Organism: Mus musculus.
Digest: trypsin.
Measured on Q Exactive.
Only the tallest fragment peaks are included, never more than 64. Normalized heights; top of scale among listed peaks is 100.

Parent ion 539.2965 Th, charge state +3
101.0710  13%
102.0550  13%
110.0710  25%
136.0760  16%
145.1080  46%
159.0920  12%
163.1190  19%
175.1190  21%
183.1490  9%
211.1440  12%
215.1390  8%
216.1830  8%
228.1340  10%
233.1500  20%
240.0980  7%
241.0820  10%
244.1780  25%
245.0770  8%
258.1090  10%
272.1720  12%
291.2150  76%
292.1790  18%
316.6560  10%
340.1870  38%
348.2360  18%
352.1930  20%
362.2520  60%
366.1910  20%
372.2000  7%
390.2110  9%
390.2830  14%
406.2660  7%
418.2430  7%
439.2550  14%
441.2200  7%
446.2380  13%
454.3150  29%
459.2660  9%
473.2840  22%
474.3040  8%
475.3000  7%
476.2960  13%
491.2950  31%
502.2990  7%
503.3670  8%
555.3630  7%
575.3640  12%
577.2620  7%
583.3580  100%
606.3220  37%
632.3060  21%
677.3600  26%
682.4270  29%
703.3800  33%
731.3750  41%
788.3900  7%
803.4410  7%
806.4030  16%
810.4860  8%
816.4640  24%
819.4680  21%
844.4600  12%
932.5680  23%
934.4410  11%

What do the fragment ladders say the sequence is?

The 3+ precursor ion, m/z 539.2965, has neutral mass 1614.868 Da.

y series, read from the C-terminus, starting from water plus a proton (19.018):
y1 291.2150: +272.1972 = K(+144.10)
y2 362.2520: +71.0370 = A
y3 491.2950: +129.0430 = E
y4 606.3220: +115.0270 = D
y5 677.3600: +71.0380 = A
y6 806.4030: +129.0430 = E
From: last y ion; to: whole peptide (MH+); difference: 809.47 = a gap, not read here

b series | from N-terminus | start H+ (1.007):
b1 244.1780: +243.1707 = V with the terminal +144.10
b3 454.3150: +210.1370 = possibly L/I + P
b4 583.3580: +129.0430 = E
b5 682.4270: +99.0690 = V
b6 810.4860: +128.0590 = Q

These steps get as far as [iTRAQ4plex]-V[210.1370]EVQEADEAK[iTRAQ4plex], leaving the gaps open.

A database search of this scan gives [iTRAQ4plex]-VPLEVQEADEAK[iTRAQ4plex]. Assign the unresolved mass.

210.1370 = PL (calculated 210.137)
Whole peptide: calculated 1614.871 Da, measured 1614.868.

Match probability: 0.99
Assignments: 101.0710 (imm(Q)) | 102.0550 (imm(E)) | 145.1080 (intact tag) | 216.1830 (a(1)) | 244.1780 (b(1)) | 291.2150 (y(1)) | 340.1870 (int PLE) | 362.2520 (y(2)) | 439.2550 (int PLEV) | 454.3150 (b(3)) | 473.2840 (y(3)-H2O) | 491.2950 (y(3)) | 555.3630 (a(4)) | 583.3580 (b(4)) | 606.3220 (y(4)) | 677.3600 (y(5)) | 682.4270 (b(5)) | 788.3900 (y(6)-H2O) | 806.4030 (y(6)) | 810.4860 (b(6))